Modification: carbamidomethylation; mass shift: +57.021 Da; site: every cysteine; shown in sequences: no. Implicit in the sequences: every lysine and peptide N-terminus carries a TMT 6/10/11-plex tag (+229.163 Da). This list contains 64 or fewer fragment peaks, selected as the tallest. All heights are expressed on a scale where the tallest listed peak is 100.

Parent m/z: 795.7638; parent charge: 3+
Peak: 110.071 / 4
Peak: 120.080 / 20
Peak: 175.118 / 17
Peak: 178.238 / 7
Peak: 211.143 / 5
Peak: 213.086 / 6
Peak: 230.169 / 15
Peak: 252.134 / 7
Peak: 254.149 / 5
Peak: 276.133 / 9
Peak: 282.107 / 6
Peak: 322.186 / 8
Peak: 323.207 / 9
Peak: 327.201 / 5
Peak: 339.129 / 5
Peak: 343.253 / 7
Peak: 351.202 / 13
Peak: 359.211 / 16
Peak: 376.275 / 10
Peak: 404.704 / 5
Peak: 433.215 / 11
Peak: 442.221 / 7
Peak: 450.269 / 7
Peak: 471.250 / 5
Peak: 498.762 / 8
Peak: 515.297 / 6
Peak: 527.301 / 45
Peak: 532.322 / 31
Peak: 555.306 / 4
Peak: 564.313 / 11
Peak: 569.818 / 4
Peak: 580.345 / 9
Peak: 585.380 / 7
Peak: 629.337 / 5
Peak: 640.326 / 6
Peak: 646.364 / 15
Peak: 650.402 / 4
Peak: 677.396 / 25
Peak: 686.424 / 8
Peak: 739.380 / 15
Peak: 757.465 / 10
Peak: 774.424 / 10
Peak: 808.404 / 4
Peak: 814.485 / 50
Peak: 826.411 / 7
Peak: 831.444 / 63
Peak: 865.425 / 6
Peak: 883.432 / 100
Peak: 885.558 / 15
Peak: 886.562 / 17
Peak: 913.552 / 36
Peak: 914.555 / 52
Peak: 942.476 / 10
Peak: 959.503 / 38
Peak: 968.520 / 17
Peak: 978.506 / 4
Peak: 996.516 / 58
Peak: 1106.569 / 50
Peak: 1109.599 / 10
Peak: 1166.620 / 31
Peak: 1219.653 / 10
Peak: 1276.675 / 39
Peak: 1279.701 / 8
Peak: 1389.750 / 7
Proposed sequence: EPAPDSGLLGLFQGQNPLFR, probability 99%
PTMs: only the fixed ones
Error: +0.2 ppm
Share of listed intensity explained: 64%
Bond coverage: 16 of 19
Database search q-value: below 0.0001
From protein: Isochorismatase domain containing 2 (A0ABI7ZZG6)
Protein positions: 115-134
Protein's organism: Felis catus
What each peak is:
imm(F): 120.080
y1: 175.118
int. PL: 211.143
int. PD: 213.086
cleaved tag: 230.169
int. FQ: 276.133
y2: 322.186
b1: 359.211
y4-NH3: 515.297
b3: 527.301
y4: 532.322
y5-NH3: 629.337
y5: 646.364
b5: 739.380
y6: 774.424
b6-H2O: 808.404
b6: 826.411
y7: 831.444
b7-H2O: 865.425
b7: 883.432
y8-NH3: 942.476
y8: 959.503
a8: 968.520
b8-H2O: 978.506
b8: 996.516
y9: 1106.569
b9: 1109.599
b10: 1166.620
y10: 1219.653
y11: 1276.675
b11: 1279.701
y12: 1389.750

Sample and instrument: The sample under study is from Felis catus. Recorded for this sample: material: kidney cortex. Digest: trypsin. Mass spectrometer: Orbitrap Fusion Lumos.